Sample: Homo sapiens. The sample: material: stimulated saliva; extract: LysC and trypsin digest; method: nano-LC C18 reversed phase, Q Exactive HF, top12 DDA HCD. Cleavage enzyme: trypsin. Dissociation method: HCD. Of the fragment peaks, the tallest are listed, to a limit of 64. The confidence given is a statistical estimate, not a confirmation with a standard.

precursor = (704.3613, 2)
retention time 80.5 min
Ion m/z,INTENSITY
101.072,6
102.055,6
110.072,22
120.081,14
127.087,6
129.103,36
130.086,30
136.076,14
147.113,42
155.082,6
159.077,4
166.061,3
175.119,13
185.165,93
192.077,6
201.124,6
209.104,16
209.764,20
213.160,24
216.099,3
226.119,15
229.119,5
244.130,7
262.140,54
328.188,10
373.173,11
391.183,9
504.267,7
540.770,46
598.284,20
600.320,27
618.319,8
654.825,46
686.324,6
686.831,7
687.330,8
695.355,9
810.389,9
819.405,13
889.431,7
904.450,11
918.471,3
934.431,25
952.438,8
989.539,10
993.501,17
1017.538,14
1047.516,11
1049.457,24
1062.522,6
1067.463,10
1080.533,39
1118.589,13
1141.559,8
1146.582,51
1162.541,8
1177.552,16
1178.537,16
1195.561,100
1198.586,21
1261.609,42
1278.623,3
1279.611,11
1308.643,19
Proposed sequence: VLDSGFREIEN[+0.9840]K (99%)
Modifications: deamidation on N11; Monoisotopic mass: 1406.7042 Da; Explained intensity: 71%; Cleavages seen: 8 of 11; From protein: Polymeric immunoglobulin receptor (PIGR, P01833); Protein positions: 586-597; Precursor neutral mass: 1406.708 Da; Residues whose order the peaks leave open: G5-E8
Assignments:
  147.11 y_1
  262.14 y_2
  391.18 y_3
  504.27 y_4
  993.50 y_8
  1080.53 y_9
  540.77 y_9++
  1195.56 y_10
  598.28 y_10++
  1308.64 y_11
  654.83 y_11++
  213.16 b_2
  328.19 b_3
  904.45 b_8
  1017.54 b_9
  1146.58 b_10
  1261.61 b_11
  129.10 y_1-H2O
  130.09 y_1-NH3
  244.13 y_2-H2O
  373.17 y_3-H2O
  918.47 y_7-H2O
  1062.52 y_9-H2O
  1177.55 y_10-H2O
  1178.54 y_10-NH3
  185.17 a_2
  989.54 a_9
  1118.59 a_10
  695.36 p-H2O++
  201.12 internal LD-CO
  229.12 internal LD
  102.06 imm E
  120.08 imm F